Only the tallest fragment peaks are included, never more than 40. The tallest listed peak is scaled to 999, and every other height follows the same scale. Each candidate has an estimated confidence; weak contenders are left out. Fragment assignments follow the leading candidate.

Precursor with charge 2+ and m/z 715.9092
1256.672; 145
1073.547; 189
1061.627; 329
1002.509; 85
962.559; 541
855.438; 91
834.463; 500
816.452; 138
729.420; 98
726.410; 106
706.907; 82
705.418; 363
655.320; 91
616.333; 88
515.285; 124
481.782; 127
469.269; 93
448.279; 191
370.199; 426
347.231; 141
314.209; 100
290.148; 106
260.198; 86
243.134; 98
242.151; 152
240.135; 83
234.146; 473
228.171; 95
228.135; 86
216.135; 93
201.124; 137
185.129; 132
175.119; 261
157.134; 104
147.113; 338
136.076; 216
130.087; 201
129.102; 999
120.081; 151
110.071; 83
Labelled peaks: -
Match: no reliable match
Neutral mass: 1429.804 Da

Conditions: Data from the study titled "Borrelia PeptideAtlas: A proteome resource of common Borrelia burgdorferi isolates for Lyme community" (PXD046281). Sampled organism(s): Borreliella burgdorferi. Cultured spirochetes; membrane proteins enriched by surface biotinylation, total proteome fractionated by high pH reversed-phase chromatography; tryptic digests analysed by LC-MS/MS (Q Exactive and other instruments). Conditions of this sample: run type: fraction series; strain: B31-5A4; extract: total proteome, high pH reversed-phase fractionation; fraction: fraction 8.